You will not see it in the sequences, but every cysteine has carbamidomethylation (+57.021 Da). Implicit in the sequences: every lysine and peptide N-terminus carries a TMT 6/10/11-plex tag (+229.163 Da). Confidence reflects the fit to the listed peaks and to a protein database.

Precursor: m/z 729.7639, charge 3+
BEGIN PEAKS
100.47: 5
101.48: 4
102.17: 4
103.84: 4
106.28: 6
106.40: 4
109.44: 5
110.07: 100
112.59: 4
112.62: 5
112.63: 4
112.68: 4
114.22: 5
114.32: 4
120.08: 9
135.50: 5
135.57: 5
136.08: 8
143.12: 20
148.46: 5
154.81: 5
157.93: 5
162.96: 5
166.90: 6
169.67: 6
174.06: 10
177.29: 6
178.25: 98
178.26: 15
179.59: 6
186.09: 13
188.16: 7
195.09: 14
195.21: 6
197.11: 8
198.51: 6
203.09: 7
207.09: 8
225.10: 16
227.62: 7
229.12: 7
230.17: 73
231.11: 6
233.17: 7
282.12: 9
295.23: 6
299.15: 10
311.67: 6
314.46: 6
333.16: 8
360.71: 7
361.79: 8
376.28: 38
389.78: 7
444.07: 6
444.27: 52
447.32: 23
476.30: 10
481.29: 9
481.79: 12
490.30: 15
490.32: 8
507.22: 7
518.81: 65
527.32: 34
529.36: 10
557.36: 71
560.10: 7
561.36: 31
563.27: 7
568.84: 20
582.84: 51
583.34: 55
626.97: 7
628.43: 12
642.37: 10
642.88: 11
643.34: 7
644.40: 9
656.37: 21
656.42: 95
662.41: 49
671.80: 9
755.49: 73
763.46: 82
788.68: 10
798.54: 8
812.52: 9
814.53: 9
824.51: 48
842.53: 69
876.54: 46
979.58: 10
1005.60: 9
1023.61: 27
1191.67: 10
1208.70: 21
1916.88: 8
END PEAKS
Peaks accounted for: 376.28 [y1+ +K] | 447.32 [y2+ +A] | 561.36 [y3+ +N] | 662.41 [y4+ +T] | 763.46 [y5+ +T] | 876.54 [y6+ +L] | 1023.61 [y7+ +F] | 1208.70 [y9+ +GQ] | 444.27 [b2+ +VD] | 557.36 [b3+ +L] | 656.42 [b4+ +V] | 755.49 [b5+ +V] | 842.53 [b6+ +S] | 979.58 [b7+ +H] | 490.30 [b7++] | 518.81 [b8++ +G] | 582.84 [b9++ +Q] | 656.37 [b10++ +F] | 644.40 [y4-H2O+] | 1005.60 [y7-H2O+] | 1191.67 [y9-NH3+] | 824.51 [b6-H2O+] | 481.29 [b7-H2O++] | 529.36 [a3+] | 628.43 [a4+] | 814.53 [a6+] | 186.09 [internal-GQ] | 195.09 [internal-HG] | 197.11 [internal-SH-CO] | 207.09 [internal-SH-H2O] | 225.10 [internal-SH] | 229.12 [internal-DL] | 282.12 [internal-SHG] | 333.16 [internal-GQF] | 110.07 [immonium H] | 120.08 [immonium F] | 230.17 [whole tag] | 583.34 [b9++ M+1]
Putative peptide: VDLVVSHGQFLTTNAK
Est. probability: 99%
Mods: only the fixed ones; Chemical formula: C93[13C]8H165N23[15N]2O28; Precursor mass error: +10.7 ppm; Measured neutral mass: 2186.270 Da; Residues the ladder does not order: V1-D2

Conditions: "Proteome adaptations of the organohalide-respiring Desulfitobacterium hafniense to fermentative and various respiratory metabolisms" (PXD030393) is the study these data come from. The sample derives from Desulfitobacterium hafniense DCB-2. Experimental condition: strain: DCB-2; material: cells; extract: OFF-Gel peptide fraction; fraction: 09. The peptides come from proteins digested with trypsin. Fragmentation was carried out by HCD, with Orbitrap Fusion Lumos as the instrument.